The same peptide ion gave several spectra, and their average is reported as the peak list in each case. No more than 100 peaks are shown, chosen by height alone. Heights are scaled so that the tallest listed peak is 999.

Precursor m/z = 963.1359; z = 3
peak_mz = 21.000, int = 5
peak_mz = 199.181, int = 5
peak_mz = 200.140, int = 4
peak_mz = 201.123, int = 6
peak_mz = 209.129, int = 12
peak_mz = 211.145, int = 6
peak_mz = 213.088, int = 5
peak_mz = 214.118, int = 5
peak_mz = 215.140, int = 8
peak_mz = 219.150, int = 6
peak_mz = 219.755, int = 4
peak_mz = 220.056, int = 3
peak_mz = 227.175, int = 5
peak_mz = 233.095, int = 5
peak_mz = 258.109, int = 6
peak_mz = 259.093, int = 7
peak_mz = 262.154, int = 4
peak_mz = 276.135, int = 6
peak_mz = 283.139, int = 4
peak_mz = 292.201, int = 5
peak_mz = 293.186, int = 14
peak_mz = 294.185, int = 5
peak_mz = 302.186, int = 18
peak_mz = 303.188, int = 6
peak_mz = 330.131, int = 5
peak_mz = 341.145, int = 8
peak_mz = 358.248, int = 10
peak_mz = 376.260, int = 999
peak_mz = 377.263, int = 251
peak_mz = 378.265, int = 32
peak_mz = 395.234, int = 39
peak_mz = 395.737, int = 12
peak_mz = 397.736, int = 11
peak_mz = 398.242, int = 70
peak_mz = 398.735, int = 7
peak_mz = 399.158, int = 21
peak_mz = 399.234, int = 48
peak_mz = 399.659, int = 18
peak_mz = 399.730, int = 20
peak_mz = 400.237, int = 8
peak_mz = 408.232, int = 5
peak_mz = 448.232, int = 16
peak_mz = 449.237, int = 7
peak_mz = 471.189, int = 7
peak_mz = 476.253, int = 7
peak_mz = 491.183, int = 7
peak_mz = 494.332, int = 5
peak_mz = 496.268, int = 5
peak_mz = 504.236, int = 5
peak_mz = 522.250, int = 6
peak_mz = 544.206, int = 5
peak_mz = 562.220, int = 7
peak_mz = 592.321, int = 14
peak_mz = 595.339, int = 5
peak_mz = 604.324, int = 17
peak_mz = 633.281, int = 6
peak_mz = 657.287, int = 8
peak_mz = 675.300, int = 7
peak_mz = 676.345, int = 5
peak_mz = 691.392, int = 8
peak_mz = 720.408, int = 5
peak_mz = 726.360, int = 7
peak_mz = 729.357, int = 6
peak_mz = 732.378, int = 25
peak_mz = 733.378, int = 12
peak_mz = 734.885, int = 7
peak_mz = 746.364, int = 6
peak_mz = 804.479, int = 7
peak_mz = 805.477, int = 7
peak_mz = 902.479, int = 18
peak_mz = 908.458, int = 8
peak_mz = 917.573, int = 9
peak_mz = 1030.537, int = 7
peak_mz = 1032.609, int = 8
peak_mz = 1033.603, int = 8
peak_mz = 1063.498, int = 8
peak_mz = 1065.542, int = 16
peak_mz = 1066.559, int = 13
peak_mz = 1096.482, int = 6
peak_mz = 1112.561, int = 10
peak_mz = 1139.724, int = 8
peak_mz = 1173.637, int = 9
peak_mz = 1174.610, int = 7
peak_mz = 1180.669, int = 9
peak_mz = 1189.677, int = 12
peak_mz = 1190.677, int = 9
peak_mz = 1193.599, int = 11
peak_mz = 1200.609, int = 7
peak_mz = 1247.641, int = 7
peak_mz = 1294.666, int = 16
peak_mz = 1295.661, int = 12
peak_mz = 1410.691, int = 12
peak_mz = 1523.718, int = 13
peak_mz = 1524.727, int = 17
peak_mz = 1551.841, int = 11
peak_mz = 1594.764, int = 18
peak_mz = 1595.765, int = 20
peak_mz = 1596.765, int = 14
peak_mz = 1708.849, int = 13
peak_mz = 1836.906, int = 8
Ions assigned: 262.154: y2 +SR, 448.232: y3 +W, 604.324: y5 +GV, 732.378: y7 +GA, 902.479: y9 +GL, 1065.542: y10 +Y, 1193.599: y11 +Q, 1294.666: y12 +T, 1523.718: y14 +ND, 1594.764: y15 +A, 1836.906: y17 +EL, 449.237: y3 M+1, 733.378: y7 M+1, 1066.559: y10 M+1, 1295.661: y12 M+1, 1524.727: y14 M+1, 1595.765: y15 M+1, 1596.765: y15 M+2
Proposed sequence: TFKTMEEALELANDTQYGLGAGVWSR
Estimated confidence: 90%
Runners-up: none close
Molecular formula: C127H195N33O42S | Explained intensity: 11% | Backbone bonds with an ion: 11 of 25 | Source protein: Aldehyde dehydrogenase B (aldB, P37685) | Taxon: Escherichia coli

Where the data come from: The sample was prepared from Escherichia coli. For these spectra the fragmentation method was HCD.